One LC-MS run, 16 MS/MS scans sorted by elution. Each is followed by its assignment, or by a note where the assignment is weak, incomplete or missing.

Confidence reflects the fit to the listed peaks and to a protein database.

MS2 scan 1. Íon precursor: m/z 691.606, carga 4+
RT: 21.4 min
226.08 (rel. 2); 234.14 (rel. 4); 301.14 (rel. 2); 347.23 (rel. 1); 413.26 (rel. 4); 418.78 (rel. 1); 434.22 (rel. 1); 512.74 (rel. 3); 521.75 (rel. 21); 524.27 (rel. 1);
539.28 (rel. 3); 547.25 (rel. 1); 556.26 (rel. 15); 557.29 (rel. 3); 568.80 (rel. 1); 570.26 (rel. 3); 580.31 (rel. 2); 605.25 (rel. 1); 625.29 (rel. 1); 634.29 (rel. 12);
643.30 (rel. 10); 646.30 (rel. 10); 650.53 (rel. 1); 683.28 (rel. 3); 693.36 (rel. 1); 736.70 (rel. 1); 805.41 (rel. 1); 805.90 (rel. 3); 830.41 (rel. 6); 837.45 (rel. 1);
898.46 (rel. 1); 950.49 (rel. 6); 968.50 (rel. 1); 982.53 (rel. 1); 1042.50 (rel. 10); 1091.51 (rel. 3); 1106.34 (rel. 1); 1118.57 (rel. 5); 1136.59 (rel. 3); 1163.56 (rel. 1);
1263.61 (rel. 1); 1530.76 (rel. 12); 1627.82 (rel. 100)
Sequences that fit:
1) EAVKEPAKDPAPPVATATESKPDAESK 90%
Modifications: none
Identified fragments:
y2: 234.14
y4: 434.22
b10-H2O++: 524.27
b5-H2O: 539.28
b5: 557.29
b11++: 568.80
internal-PAKDPA: 580.31
y6: 646.30
y16-H2O++: 805.41
y16-NH3++: 805.90
y18++: 898.46
b9-H2O: 950.49
b9: 968.50
y10: 1091.51
b11-H2O: 1118.57
b11: 1136.59
y12: 1263.61
y15: 1530.76
y16: 1627.82

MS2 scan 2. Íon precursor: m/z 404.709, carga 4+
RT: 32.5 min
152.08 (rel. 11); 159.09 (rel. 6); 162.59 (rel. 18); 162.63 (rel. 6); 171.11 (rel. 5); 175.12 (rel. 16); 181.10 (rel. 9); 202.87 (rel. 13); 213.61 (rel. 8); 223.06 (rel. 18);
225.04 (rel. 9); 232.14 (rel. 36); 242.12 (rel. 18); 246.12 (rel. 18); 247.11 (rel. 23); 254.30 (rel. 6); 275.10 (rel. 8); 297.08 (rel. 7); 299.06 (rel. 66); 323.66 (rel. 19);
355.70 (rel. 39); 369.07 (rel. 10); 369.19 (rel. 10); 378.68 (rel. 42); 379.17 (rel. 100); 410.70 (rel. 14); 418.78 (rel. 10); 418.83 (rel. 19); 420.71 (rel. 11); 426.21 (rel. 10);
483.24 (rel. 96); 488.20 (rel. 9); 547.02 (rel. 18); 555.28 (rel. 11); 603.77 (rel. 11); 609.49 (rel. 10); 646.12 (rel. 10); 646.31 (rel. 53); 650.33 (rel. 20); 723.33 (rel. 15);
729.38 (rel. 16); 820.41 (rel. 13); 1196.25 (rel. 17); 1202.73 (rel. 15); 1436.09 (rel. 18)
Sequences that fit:
1) IKLDSDGIQYGGHGR 99%
Modifications: none
Identified fragments:
internal-GI: 171.11
y1: 175.12
y4++: 213.61
y2: 232.14
y5++: 242.12
y6++: 323.66
y3: 369.19
y7-NH3++: 379.17
y5: 483.24
y6: 646.31
b7: 729.38

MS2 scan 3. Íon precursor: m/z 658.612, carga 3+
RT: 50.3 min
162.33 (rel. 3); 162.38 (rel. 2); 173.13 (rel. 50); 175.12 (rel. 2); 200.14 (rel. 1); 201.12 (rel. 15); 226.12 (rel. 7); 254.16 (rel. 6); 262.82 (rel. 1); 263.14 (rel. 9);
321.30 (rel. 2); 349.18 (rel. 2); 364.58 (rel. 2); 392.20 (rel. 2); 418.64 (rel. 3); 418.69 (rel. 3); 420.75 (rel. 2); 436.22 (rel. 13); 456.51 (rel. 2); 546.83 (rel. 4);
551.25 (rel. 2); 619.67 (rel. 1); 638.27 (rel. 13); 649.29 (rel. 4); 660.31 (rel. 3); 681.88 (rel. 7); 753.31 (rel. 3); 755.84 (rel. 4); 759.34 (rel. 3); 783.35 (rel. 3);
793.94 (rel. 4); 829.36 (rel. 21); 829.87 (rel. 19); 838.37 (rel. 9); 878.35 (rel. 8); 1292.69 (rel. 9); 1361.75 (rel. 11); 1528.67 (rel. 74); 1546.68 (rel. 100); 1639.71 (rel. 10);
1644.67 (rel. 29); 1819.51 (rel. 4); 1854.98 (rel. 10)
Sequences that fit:
1) SLEPRPWS(+79.97)STDSDSSSR 45%
2) SLEPRPWSS(+79.97)TDSDSSSR 40%
3) SLEPRPWSST(+79.97)DSDSSSR 15%
Identified fragments (best match):
a2: 173.13
y1: 175.12
b2: 201.12
internal-PR: 254.16
y3: 349.18
y4: 436.22
y5: 551.25
y6: 638.27
y7: 753.31
y15-H3PO4++: 838.37
y15-H2O++: 878.35
y14-H3PO4: 1546.68
y14: 1644.67

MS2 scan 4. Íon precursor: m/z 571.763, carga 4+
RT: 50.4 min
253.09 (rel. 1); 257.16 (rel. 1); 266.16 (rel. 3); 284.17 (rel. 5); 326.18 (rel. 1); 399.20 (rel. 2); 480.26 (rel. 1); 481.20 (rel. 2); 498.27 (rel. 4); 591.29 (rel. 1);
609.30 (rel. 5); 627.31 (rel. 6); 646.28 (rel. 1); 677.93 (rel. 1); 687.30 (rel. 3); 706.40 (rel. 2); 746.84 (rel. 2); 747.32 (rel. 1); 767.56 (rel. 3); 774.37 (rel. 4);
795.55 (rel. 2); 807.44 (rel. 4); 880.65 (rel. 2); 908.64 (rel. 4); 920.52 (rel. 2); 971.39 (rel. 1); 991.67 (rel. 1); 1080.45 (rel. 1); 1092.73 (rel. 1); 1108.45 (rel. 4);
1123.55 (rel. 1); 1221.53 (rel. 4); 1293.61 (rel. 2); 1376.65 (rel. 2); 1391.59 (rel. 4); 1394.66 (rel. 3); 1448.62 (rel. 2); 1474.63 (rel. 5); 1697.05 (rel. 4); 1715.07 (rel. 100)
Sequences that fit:
1) KQS(+79.97)PSYEAHLSTTFEVDHK 65%
2) KQSPSY(+79.97)EAHLSTTFEVDHK 25%
3) KQSPS(+79.97)YEAHLSTTFEVDHK 10%
Identified fragments (best match):
b2: 257.16
y2-H2O: 266.16
y2: 284.17
b3-H3PO4: 326.18
y3: 399.20
y4-H2O: 480.26
internal-EVDH: 481.20
y4: 498.27
y5-H2O: 609.30
y5: 627.31
b13-NH3++: 747.32
y6: 774.37
b8: 971.39
a9: 1080.45
b9: 1108.45
b10-H3PO4: 1123.55
b10: 1221.53
b12-H2O: 1391.59

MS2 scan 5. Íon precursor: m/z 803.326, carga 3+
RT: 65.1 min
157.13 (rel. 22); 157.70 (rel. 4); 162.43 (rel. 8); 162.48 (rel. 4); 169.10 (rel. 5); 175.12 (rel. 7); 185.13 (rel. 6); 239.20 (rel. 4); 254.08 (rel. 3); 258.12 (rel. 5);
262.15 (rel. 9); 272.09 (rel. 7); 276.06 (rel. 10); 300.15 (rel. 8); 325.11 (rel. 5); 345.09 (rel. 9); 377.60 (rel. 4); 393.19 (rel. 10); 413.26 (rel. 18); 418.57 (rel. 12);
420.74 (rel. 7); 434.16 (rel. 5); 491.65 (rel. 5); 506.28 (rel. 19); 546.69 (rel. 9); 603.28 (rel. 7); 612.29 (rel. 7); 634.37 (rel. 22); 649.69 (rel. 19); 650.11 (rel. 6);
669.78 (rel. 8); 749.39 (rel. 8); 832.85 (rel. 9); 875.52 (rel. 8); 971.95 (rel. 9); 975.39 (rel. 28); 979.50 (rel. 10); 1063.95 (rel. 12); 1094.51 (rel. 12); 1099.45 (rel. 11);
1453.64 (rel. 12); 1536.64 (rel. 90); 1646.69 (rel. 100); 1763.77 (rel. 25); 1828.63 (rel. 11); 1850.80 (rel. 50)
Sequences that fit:
1) IADC(+57.02)SVQT(+79.97)DDEDTEDKLMSR 90%
2) IADC(+57.02)S(+79.97)VQTDDEDTEDKLMSR 10%
Modifications: carbamidomethylation on C4 and phosphorylation on T8
Identified fragments (best match):
a2: 157.13
y1: 175.12
b2: 185.13
y2: 262.15
internal-DC(+57.02): 276.06
b3: 300.15
y3: 393.19
y4: 506.28
y10-H2O++: 603.28
y10++: 612.29
y5: 634.37
y6: 749.39
y14-H3PO4++: 832.85
y8: 979.50
y9: 1094.51
y13-H3PO4: 1536.64
y15-H3PO4: 1763.77
y16-H3PO4: 1850.80

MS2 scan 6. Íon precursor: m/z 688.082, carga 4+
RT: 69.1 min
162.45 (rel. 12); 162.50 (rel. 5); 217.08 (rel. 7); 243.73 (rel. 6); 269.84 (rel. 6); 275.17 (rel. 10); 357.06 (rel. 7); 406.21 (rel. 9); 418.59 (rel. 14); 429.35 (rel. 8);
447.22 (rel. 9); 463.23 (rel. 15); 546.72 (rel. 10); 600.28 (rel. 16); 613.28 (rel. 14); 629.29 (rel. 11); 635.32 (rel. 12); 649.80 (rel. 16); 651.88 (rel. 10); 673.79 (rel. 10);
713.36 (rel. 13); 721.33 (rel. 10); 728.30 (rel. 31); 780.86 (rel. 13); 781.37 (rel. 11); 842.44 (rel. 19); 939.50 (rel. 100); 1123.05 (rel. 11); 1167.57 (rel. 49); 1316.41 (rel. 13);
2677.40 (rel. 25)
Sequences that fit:
1) KQTVQM(+15.99)ESQIYETPEDIIHGSGSR 90%
Modifications: oxidation on M6
Identified fragments:
y4: 406.21
y5: 463.23
y6: 600.28
y7: 713.36
y14++: 780.86
y11: 1167.57

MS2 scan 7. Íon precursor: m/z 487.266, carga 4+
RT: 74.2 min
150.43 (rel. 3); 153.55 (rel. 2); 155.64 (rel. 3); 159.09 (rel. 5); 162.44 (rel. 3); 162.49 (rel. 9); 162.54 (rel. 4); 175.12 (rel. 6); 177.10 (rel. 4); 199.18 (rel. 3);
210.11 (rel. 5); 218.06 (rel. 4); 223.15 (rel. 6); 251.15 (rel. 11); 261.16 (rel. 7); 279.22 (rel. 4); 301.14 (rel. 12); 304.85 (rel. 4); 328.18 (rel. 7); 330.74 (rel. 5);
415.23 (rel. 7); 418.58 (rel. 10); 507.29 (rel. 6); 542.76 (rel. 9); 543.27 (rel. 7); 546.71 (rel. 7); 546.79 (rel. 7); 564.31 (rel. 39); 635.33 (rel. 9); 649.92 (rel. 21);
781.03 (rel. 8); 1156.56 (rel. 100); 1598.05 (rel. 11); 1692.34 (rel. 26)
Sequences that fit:
1) HLKPHWNDGAILGFVNK 90%
Modifications: none
Identified fragments:
Imm-W: 159.09
a2: 223.15
b2: 251.15
y2: 261.16
y4: 507.29
b9++: 543.27
y5: 564.31
b11++: 635.33
b10: 1156.56

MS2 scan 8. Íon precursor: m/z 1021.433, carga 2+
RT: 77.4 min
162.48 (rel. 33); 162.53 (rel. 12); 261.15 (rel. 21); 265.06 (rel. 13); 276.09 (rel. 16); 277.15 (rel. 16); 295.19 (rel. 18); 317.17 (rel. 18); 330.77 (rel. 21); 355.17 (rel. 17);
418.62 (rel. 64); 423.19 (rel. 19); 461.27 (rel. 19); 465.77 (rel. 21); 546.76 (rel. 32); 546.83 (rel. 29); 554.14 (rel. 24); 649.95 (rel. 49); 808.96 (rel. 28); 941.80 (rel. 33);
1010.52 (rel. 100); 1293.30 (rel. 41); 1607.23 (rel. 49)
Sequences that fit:
1) YLQEDTS(+79.97)DPTYTSSLGGK 35%
2) YLQEDT(+79.97)SDPTYTSSLGGK 25%
3) other 40%
Identified fragments (best match):
y3: 261.15
b2: 277.15
y5: 461.27
y10: 1010.52

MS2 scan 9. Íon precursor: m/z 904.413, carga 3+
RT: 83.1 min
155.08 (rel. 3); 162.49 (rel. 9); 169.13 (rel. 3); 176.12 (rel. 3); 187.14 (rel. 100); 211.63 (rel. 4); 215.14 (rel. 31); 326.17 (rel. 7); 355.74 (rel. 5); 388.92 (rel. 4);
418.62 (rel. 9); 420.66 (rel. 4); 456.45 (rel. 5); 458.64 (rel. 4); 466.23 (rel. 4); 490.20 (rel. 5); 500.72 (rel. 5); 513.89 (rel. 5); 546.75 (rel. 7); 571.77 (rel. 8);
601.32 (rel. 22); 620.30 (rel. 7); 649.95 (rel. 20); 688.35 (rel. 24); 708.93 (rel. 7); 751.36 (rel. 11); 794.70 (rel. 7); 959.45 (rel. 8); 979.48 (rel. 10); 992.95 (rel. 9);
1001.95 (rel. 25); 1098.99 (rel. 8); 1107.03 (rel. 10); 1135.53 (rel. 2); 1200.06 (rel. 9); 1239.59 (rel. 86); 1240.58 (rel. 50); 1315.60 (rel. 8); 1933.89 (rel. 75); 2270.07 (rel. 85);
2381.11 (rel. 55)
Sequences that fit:
1) TLEGPLS(+79.97)PQSSGHTPYYQSPVEEK 70%
2) TLEGPLSPQSSGHT(+79.97)PYYQSPVEEK 10%
3) TLEGPLSPQS(+79.97)SGHTPYYQSPVEEK 5%
4) TLEGPLSPQSS(+79.97)GHTPYYQSPVEEK 5%
Identified fragments (best match):
internal-GP: 155.08
a2: 187.14
b2: 215.14
b3-H2O: 326.17
y9++: 571.77
y5: 601.32
y10++: 620.30
y6: 688.35
y8: 979.48
y18-H3PO4++: 1001.95
y20-H3PO4++: 1107.03
y21-H3PO4++: 1135.53
y22-H3PO4++: 1200.06
y10: 1239.59
y17: 1933.89
y21-H3PO4: 2270.07

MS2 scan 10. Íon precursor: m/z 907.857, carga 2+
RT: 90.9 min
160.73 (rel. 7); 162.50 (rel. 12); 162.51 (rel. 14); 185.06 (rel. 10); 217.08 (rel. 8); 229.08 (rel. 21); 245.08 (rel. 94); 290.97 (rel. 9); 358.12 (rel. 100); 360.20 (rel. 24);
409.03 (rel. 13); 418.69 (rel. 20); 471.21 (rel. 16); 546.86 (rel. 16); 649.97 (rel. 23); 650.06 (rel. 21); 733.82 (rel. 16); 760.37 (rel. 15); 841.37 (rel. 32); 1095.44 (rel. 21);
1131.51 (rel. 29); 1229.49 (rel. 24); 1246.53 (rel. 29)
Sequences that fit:
1) (+42.01)-ADEIDTGNSS(+79.97)DLDNAR 40%
2) (+42.01)-ADEIDTGNS(+79.97)SDLDNAR 35%
3) (+42.01)-ADEIDT(+79.97)GNSSDLDNAR 10%
Identified fragments (best match):
internal-DT: 217.08
b2: 229.08
internal-DE: 245.08
b3: 358.12
y3: 360.20
b4: 471.21
y12-H3PO4: 1246.53

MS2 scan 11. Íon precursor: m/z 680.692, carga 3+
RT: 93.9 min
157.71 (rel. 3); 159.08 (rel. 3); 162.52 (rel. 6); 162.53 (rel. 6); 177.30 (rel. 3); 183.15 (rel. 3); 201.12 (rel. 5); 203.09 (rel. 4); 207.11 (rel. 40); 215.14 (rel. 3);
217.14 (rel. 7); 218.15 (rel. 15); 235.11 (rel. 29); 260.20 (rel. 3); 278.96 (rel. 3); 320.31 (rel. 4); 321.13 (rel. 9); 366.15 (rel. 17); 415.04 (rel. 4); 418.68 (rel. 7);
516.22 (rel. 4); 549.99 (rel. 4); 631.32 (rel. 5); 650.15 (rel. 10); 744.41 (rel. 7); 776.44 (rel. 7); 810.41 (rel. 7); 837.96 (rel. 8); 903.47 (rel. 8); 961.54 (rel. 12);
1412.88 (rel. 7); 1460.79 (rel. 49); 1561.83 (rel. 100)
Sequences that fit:
1) SFMITGANSGIGKATAMAIAK 90%
Modifications: none
Identified fragments:
internal-TG: 159.08
y2-NH3: 201.12
internal-AM: 203.09
a2: 207.11
internal-IT: 215.14
y2: 218.15
b2: 235.11
b3: 366.15
y8: 776.44
y18++: 837.96
y10: 961.54
y16: 1460.79
y17: 1561.83

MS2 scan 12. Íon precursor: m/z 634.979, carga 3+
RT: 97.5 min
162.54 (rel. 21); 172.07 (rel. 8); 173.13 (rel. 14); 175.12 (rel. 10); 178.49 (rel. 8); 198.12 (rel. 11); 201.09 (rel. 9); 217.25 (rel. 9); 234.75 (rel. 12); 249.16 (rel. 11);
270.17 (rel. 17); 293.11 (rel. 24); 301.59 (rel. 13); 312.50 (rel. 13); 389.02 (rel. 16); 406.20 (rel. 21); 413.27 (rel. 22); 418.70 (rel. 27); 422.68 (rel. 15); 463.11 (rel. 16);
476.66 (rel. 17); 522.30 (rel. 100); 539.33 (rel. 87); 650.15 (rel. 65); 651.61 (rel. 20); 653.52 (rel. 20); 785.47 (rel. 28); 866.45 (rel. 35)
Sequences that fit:
1) GGGGSDRAPS(+79.97)PVVFPGLPR 55%
2) GGGGS(+79.97)DRAPSPVVFPGLPR 5%
3) other 40%
Identified fragments (best match):
b3: 172.07
y1: 175.12
y5++: 270.17
y5-NH3: 522.30
y5: 539.33
y7: 785.47
y16++: 866.45

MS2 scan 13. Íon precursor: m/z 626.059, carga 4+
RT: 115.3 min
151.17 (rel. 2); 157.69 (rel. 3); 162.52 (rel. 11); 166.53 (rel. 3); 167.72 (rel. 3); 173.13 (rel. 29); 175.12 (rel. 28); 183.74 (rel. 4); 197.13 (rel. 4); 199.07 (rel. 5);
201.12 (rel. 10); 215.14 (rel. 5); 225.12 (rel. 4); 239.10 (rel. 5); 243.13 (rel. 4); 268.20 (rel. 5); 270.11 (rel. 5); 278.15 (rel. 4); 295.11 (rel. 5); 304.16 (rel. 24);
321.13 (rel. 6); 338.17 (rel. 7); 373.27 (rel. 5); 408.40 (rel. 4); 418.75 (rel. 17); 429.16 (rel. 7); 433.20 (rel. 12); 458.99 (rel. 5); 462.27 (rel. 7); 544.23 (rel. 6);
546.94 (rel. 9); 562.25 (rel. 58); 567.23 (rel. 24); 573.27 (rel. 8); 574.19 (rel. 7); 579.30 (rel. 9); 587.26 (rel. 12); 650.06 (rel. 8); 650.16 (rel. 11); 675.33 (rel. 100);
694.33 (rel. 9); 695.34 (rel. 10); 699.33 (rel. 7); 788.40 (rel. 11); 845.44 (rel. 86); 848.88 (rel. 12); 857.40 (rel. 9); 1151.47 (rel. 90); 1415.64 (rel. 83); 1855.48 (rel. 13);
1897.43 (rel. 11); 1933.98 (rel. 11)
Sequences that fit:
1) DTAQKHEESFLELQGLLEEER 90%
Modifications: none
Identified fragments:
y1: 175.12
b2-H2O: 199.07
internal-LE-CO: 215.14
internal-LE-H2O: 225.12
internal-LE: 243.13
b3-H2O: 270.11
y2: 304.16
y5++: 338.17
y3: 433.20
y4-H2O: 544.23
y4: 562.25
b10++: 587.26
y5: 675.33
y7: 845.44
b15++: 857.40
b12: 1415.64

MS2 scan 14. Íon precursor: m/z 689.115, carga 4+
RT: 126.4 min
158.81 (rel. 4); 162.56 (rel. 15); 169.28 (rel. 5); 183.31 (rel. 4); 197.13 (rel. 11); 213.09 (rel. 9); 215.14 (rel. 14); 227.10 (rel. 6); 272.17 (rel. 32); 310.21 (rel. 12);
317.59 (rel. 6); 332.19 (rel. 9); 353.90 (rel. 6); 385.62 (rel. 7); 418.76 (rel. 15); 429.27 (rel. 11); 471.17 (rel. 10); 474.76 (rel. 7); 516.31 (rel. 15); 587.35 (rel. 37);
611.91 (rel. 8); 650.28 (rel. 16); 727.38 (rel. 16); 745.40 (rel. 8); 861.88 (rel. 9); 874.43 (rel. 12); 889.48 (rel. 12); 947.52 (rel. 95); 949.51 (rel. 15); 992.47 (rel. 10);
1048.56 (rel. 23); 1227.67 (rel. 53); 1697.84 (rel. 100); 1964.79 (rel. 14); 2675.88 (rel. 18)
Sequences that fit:
1) RPIAQWHPLQPEEDIDGALAALNAK 90%
Modifications: none
Identified fragments:
y3: 332.19
internal-PEED: 471.17
y5: 516.31
y6: 587.35
b12++: 727.38
b7: 889.48
b10: 1227.67
b14: 1697.84

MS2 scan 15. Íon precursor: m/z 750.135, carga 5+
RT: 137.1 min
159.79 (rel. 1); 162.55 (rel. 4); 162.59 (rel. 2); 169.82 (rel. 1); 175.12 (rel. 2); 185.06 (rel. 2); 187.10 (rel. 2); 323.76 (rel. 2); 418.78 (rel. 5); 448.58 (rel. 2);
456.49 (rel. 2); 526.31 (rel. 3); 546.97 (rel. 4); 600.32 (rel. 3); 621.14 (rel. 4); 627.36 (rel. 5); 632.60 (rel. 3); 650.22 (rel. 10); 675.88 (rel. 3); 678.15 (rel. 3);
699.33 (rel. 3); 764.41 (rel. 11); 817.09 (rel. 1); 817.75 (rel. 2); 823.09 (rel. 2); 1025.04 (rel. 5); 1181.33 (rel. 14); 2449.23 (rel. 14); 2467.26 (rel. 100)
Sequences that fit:
1) S(+79.97)HSDDEEDEGVPASYHTVSFQLLDLMHTLHTR 30%
2) SHS(+79.97)DDEEDEGVPASYHTVSFQLLDLMHTLHTR 25%
3) other 45%
Identified fragments (best match):
y1: 175.12
y4: 526.31
y5: 627.36
y6: 764.41
y21+++: 823.09
y17++: 1025.04
b10: 1181.33
y21-H2O: 2449.23
y21: 2467.26

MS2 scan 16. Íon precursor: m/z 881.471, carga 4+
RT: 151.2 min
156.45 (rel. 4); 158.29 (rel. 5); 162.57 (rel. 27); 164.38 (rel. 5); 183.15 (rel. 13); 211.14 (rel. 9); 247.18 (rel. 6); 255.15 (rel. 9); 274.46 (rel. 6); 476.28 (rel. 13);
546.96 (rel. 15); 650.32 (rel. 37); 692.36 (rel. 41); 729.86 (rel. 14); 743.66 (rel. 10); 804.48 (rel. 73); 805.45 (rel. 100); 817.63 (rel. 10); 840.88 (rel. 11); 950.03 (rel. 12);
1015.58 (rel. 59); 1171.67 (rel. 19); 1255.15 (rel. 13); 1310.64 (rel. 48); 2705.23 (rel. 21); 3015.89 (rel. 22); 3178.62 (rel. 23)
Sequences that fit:
1) LIQHAQIPPEDSEIITNMAHLGVPIITDSTLR 60%
2) other 40%
Identified fragments:
internal-IP-CO: 183.15
internal-IP: 211.14
y4: 476.28
y6: 692.36
b13++: 729.86
b7: 804.48
y7: 805.45
y9: 1015.58
y11: 1171.67

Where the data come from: In terms of species, the sample is from Carassius carassius. The sample: material: brain; extract: phosphopeptides (TiO2 enrichment). Cleavage enzyme: trypsin. Spectra were acquired on Q Exactive.